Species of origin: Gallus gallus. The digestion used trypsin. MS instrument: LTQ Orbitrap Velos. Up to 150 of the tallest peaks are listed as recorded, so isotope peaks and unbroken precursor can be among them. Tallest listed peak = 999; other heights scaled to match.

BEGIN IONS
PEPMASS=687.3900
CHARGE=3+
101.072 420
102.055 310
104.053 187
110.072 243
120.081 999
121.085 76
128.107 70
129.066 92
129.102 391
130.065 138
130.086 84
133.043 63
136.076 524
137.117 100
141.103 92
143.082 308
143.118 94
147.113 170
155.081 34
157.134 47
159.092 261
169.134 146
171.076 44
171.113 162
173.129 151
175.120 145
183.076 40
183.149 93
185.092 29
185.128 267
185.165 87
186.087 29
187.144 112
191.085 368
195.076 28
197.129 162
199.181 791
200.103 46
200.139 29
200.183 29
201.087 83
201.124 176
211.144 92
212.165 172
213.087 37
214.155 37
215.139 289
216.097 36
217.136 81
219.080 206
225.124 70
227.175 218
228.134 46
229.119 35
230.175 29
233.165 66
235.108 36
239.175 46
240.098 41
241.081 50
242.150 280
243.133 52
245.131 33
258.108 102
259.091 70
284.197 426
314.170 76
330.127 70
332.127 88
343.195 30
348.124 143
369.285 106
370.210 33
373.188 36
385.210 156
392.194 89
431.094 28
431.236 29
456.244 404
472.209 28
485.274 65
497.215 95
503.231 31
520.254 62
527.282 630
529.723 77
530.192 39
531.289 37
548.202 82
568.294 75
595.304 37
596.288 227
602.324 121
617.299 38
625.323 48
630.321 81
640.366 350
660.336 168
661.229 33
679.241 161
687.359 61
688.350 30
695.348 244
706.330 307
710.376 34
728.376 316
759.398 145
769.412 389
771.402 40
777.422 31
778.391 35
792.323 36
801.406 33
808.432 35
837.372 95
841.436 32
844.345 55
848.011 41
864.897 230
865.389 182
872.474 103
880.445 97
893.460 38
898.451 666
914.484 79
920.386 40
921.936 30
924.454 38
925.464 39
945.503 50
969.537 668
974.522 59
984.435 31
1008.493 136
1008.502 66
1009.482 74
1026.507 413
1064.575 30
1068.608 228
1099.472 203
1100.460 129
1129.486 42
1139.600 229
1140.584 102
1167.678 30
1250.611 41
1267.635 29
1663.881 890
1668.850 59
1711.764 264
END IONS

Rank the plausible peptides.
- LGLIPFDHVVPLVEEINR - firm, 99%

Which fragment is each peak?
175.120 (y1) | 531.289 (y4) | 660.336 (y5) | 759.398 (y6) | 872.474 (y7) | 969.537 (y8) | 485.274 (y8++) | 1068.608 (y9) | 1167.678 (y10) | 710.376 (y12++) | 1663.881 (y14) | 171.113 (b2) | 284.197 (b3) | 143.118 (a2) | 497.215 (internal PFDH) | 568.294 (internal PLVEE) | 596.288 (internal PFDHV) | 695.348 (internal PFDHVV) | 102.055 (imm E) | 110.072 (imm H) | 120.081 (imm F) | 121.085 (imm F iso1)

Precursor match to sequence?
Error in ppm: +0.8 (calculated m/z 687.3895).

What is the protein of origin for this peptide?
Integrator complex subunit 15 (C7orf26, A0A8V0YQT0), residues 314 to 331.

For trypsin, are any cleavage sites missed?
None.